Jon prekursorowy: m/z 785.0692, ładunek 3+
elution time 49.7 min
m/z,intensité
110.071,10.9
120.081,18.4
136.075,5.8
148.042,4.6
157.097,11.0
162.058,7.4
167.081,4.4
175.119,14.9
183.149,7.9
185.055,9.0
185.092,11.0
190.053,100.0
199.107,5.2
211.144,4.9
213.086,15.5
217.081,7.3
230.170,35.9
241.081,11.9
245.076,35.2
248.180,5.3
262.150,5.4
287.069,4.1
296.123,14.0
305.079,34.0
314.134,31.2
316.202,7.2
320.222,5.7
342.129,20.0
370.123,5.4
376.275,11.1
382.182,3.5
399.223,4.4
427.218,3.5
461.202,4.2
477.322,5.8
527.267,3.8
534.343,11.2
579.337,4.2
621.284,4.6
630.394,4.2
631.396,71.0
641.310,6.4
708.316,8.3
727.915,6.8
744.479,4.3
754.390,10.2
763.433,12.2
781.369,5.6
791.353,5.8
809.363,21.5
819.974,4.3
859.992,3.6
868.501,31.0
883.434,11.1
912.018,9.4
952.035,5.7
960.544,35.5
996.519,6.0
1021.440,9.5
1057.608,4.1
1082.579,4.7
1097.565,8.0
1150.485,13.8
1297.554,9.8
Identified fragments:
H immonium	110.071
int(PS-CO)	157.097
a1	162.058
int(PS-H2O)	167.081
y1	175.119
int(PL-CO)	183.149
int(PS)	185.092
b1	190.053
int(PL)	211.144
int(DE-CO)	217.081
tag ion	230.170
b2-CH4SO	241.081
int(DE)	245.076
y2	262.150
b2-H2O	287.069
int(EPS-H2O)	296.123
b2	305.079
int(EPS)	314.134
int(DEP)	342.129
b3-CH4SO	370.123
y3-NH3	382.182
y4	527.267
y5	641.310
y10++	727.915
y6	754.390
y11++	763.433
y12++	819.974
y13-NH3++	859.992
y13++	868.501
y7	883.434
y14++	912.018
y15-NH3++	952.035
y15++	960.544
y8	996.519
y17++	1082.579
y9	1097.565
Call: [Acetyl]-M[Oxidation]DEPSPLAK[TMT6plex]TLELNQHSR - very high, 99%
PTMs: acetylation on the N-terminus, oxidation on M1 and a TMT 6/10/11-plex tag on K9
Share of listed intensity explained: 66%
Bond coverage: 16 of 17
Measured neutral mass: 2352.186 Da
Residues whose order the peaks leave open: Q15-H16

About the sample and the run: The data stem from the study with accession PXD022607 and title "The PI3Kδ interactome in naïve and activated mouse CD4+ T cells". The analysed material came from Mus musculus. Recorded for this sample: material: CD4+ T cell blasts; extract: streptavidin affinity purification; mixed: p110δ-AviTag vs control pull-down, unstimulated vs TCR-stimulated. The sample was digested using trypsin. Run on Q Exactive Plus, fragmented with HCD.